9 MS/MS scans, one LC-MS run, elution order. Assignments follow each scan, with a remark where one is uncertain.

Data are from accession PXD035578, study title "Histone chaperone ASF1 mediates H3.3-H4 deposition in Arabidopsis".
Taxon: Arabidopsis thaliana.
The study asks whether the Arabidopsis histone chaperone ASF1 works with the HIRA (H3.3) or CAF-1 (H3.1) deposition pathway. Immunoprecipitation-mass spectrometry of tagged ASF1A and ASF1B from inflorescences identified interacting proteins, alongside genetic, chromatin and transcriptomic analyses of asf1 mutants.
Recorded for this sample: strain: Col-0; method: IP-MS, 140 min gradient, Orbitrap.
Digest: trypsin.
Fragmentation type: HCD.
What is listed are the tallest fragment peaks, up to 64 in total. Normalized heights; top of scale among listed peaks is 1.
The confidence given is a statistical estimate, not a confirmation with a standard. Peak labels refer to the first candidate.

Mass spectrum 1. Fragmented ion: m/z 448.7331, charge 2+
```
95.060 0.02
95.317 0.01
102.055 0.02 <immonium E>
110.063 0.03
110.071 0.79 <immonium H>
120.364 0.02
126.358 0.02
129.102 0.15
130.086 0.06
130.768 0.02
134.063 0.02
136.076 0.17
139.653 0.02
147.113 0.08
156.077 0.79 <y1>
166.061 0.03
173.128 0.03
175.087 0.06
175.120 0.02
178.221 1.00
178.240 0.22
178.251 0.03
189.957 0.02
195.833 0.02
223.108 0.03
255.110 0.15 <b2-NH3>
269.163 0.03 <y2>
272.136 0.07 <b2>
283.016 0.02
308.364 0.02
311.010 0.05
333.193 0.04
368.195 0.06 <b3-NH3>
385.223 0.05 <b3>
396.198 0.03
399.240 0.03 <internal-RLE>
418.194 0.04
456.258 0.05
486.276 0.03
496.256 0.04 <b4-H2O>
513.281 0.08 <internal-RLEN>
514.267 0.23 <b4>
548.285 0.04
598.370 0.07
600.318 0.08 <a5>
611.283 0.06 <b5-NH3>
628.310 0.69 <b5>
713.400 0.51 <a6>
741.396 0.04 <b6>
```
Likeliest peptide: DRLENIH, probable, 95%
Bonds covered: 5 of 6
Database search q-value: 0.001

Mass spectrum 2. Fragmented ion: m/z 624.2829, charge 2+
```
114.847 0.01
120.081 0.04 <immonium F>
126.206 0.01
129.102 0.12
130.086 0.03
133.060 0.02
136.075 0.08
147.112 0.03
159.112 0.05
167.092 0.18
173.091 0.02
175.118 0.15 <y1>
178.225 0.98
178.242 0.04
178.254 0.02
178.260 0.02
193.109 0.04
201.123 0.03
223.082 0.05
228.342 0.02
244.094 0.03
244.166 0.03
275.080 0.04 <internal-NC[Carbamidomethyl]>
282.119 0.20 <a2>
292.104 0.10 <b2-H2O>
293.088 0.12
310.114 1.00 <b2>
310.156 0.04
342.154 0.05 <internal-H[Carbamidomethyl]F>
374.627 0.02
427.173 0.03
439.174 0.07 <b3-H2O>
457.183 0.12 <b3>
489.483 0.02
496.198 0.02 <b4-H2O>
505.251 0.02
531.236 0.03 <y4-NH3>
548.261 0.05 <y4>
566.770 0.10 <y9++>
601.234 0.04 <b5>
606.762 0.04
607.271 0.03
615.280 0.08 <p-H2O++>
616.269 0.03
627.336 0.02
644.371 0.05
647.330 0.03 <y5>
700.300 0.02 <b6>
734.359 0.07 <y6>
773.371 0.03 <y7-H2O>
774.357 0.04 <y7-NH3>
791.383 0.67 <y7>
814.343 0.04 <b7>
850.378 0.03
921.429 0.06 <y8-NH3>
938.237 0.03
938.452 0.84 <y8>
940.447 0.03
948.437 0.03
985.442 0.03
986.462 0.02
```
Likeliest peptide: DH[Carbamidomethyl]FGSVNC[Carbamidomethyl]VR, favoured, 75%

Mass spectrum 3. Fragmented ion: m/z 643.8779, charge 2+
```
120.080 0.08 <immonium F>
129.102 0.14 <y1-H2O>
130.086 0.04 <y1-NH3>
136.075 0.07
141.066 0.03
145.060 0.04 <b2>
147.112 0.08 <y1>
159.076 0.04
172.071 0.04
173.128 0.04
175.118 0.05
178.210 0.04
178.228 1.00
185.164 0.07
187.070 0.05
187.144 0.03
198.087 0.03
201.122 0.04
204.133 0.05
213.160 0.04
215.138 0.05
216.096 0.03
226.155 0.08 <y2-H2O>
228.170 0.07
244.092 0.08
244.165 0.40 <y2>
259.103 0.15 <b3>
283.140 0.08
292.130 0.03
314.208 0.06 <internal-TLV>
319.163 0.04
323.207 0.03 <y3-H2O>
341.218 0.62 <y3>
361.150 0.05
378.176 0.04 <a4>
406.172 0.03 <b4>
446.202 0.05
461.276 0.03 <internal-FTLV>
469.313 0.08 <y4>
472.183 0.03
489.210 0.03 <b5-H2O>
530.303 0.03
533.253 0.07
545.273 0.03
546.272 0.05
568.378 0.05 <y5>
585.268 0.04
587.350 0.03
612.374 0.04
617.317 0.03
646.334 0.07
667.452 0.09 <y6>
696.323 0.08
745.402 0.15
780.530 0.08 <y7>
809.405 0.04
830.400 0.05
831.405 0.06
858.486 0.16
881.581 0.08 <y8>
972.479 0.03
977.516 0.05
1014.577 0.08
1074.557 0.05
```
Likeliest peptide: SGNFTLVVKPPK, secure, 99%
Bonds covered: 10 of 11
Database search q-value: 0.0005

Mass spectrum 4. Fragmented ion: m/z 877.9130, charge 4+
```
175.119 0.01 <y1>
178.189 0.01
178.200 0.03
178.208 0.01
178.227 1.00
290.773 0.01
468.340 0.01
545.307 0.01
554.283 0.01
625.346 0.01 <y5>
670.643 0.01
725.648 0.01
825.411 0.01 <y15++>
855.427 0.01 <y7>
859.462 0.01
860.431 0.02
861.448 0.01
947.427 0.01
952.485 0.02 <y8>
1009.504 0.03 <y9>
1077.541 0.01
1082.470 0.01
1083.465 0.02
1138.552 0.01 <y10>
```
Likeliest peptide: MESQNQPSHENPIVHEIPSDVEGPTEELAHR with an M+2 precursor, uncertain, 60%

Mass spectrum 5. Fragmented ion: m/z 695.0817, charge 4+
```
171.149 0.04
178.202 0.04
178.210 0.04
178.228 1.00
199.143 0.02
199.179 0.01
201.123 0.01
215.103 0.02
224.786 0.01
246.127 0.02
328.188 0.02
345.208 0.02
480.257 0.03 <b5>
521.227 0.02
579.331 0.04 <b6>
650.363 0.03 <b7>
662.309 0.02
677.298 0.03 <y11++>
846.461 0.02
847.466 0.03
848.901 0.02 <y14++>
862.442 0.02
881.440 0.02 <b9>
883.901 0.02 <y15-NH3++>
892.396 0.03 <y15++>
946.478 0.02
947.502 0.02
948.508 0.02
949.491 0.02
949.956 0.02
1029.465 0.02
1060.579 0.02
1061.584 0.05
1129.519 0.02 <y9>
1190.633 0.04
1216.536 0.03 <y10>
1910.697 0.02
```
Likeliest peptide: HSAALVAAC[Carbamidomethyl]ISTIEHSTWNESNH[Carbamidomethyl]GK, outside chance, 30%; else HSAALVAAC[Carbamidomethyl]ISTIEHSTWNE[Carbamidomethyl]SNHGK, outside chance, 5%
Positional isomers that this scan does not fully resolve.

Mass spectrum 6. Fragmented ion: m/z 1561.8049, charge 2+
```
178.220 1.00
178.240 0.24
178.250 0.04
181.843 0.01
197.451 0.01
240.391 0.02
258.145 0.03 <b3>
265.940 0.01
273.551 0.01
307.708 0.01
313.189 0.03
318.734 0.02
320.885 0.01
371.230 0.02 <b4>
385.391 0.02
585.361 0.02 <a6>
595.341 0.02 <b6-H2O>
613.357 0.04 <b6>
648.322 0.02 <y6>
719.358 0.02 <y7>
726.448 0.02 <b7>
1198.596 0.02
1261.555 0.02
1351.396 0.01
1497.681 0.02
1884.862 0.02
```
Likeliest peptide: SGLLLELPSKPTPTPAYVSTYDAAGDEVTK with an M+2 precursor, uncertain, 60%

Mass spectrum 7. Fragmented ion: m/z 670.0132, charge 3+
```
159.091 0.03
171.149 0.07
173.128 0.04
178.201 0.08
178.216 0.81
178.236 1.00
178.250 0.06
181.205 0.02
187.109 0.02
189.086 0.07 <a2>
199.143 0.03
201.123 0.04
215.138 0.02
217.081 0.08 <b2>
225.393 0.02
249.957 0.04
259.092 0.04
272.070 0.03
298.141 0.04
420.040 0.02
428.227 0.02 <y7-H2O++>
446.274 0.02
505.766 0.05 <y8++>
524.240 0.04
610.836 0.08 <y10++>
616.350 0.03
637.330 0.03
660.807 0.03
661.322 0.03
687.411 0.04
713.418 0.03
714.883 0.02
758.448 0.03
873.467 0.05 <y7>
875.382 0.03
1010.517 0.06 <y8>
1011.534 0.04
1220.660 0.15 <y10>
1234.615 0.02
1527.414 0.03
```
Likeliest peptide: SESLEEIPIHDELIRID, probable, 90%
Bonds covered: 4 of 16
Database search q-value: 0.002

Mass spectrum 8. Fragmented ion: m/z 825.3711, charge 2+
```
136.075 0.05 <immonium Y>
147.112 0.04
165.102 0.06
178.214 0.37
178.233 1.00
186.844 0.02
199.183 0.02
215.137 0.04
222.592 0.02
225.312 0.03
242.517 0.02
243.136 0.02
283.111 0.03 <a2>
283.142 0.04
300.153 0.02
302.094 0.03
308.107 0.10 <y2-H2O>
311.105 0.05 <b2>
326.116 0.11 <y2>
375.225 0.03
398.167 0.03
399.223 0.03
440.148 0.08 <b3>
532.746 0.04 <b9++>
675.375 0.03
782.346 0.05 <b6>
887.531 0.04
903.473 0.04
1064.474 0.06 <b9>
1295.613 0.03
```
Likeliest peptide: M[Oxidation]YEVKDPNAIFC[Carbamidomethyl]F, probable, 85%
Bonds covered: 5 of 12
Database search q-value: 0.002

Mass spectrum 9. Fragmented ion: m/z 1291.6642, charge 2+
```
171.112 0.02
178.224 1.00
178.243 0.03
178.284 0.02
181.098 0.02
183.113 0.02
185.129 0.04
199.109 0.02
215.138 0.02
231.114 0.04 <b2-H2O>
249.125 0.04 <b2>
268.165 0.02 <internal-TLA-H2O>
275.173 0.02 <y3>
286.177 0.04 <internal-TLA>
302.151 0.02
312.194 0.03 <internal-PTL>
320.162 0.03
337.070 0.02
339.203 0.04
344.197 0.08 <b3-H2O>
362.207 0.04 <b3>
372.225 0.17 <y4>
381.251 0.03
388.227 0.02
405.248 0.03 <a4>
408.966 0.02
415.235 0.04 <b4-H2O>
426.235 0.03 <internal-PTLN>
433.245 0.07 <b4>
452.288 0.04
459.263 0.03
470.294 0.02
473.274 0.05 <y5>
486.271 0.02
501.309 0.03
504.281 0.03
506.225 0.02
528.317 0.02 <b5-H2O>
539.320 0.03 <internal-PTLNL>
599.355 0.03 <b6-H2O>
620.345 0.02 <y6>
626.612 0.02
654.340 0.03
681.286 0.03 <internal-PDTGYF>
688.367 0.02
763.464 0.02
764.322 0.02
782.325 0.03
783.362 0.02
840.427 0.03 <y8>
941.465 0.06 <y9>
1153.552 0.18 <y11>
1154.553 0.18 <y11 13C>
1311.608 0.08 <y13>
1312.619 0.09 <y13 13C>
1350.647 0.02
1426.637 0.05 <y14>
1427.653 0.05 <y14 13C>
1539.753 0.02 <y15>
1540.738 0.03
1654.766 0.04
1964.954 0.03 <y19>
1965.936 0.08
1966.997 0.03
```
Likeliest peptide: FTLALAPTLNLDGTPDTGYFTPGAK with an M+1 precursor, probable, 90%; else FTLALAPTLN[Deamidated]LDGTPDTGYFTPGAK, outside chance, 10%
The extra dalton could be deamidation or an isotope peak.
Bonds covered: 14 of 24
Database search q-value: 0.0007